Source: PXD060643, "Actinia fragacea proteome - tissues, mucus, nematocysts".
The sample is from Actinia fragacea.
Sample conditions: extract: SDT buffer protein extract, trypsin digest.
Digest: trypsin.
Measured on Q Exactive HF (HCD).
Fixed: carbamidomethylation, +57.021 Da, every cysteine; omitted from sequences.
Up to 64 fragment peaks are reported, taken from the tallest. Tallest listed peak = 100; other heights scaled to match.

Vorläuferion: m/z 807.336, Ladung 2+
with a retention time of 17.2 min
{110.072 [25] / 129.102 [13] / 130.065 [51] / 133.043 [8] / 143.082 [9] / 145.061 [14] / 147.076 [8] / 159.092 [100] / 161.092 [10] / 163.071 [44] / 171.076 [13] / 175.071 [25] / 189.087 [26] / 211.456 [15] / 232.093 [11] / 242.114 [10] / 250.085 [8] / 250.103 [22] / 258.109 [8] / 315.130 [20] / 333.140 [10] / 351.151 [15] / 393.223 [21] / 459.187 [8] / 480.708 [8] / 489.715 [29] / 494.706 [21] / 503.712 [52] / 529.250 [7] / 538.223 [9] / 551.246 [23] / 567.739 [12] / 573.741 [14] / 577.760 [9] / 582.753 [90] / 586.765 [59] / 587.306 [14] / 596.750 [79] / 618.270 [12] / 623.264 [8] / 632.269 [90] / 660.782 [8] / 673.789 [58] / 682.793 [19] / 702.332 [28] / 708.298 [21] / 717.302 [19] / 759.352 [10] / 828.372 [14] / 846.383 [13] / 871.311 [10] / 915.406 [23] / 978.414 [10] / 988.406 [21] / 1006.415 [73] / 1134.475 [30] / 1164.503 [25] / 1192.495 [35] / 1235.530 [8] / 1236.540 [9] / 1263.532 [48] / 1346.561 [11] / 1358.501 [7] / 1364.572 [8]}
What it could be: {"AAIHGHDGSCWATSSG": 0.90}
Chemical formula: C66H96N22O24S | Calculated mass: 1612.6689 Da | Cleavages seen: 11 of 15 | Source protein: Profilin (LOC116300304, A0A6P8IC35) | Residues: 20-35 | Observed mass: 1612.657 Da | Peptide ends: one end was not made by the enzyme | Residues the ladder does not order: I3-H4, G5-H6, S15-G16
Matched peaks: 159.092 -> immonium W, 632.269 -> b12 2+, 596.750 -> b11 2+, 1006.415 -> b10, 673.789 -> b13-H2O 2+, 503.712 -> b10 2+, 1263.532 -> b12, 163.071 -> y2, 1192.495 -> b11, 702.332 -> b7, 189.087 -> internal TS, 1164.503 -> a11, 110.072 -> immonium H, 175.071 -> internal SS, 250.103 -> y3, 393.223 -> b4, 988.406 -> b10-H2O, 494.706 -> b10-H2O 2+, 682.793 -> b13 2+, 717.302 -> b14-H2O 2+, 351.151 -> y4, 828.372 -> b9-H2O, 587.306 -> b6, 145.061 -> y2-H2O, 171.076 -> internal TS-H2O, 846.383 -> b9, 1346.561 -> b13-H2O, 232.093 -> y3-H2O, 978.414 -> a10, 759.352 -> b8, 333.140 -> y4-H2O, 161.092 -> internal TS-CO, 143.082 -> b2, 1236.540 -> a12 iso1, 133.043 -> immonium C(cam), 147.076 -> internal SS-CO, 623.264 -> b12-H2O 2+, 1364.572 -> b13, 1235.530 -> a12